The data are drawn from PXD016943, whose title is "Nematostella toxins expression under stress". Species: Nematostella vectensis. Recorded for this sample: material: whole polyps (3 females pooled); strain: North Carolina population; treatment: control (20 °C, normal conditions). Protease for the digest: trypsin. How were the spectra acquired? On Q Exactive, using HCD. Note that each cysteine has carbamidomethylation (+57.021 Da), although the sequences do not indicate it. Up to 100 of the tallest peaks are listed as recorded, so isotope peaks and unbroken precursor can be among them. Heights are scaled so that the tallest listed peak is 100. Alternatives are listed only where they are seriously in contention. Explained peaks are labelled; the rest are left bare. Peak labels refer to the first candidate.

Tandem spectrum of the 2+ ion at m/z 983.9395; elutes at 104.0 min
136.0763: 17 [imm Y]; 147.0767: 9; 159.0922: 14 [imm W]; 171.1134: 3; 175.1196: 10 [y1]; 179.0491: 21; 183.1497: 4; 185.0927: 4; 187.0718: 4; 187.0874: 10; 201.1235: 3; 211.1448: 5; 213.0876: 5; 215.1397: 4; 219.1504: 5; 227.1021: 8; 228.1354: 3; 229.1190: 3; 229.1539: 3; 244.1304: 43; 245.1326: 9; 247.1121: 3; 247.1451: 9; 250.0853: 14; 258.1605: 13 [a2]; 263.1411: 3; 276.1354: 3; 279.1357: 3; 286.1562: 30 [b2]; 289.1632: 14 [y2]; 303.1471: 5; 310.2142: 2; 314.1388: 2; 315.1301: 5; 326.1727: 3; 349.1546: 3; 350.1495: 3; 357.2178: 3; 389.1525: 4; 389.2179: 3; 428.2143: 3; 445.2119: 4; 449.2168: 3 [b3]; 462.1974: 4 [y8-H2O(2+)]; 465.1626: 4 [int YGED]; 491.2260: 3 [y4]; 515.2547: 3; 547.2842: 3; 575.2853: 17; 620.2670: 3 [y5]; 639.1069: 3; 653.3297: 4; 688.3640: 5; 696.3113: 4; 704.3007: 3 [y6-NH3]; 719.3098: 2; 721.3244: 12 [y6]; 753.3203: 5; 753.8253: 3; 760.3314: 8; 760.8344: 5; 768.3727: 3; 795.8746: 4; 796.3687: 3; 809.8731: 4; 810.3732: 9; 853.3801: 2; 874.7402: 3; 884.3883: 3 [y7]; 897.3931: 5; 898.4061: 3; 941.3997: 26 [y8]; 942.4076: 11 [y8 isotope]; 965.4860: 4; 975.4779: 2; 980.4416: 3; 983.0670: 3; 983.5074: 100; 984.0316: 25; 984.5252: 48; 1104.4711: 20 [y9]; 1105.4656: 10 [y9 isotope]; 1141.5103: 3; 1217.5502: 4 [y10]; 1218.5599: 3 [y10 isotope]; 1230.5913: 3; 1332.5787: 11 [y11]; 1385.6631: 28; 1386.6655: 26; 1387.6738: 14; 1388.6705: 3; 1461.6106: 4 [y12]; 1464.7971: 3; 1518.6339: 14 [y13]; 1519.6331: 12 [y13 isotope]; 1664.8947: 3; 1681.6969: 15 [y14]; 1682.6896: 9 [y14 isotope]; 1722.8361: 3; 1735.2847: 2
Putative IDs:
- VWYGEDLYGYTESDNR 90%
PTMs: none; Molecular formula: C88H119N21O31; Calculated monoisotopic mass: 1965.8381 Da; Mass error: +13.4 ppm; Explained intensity: 32%; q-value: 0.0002; Source protein: Uncharacterized protein (NEMVEDRAFT_v1g242847, A7S4R8); Position in protein: 146-161; Protein's organism: Nematostella vectensis; Residues the ladder does not order: V1-W2, S13-D14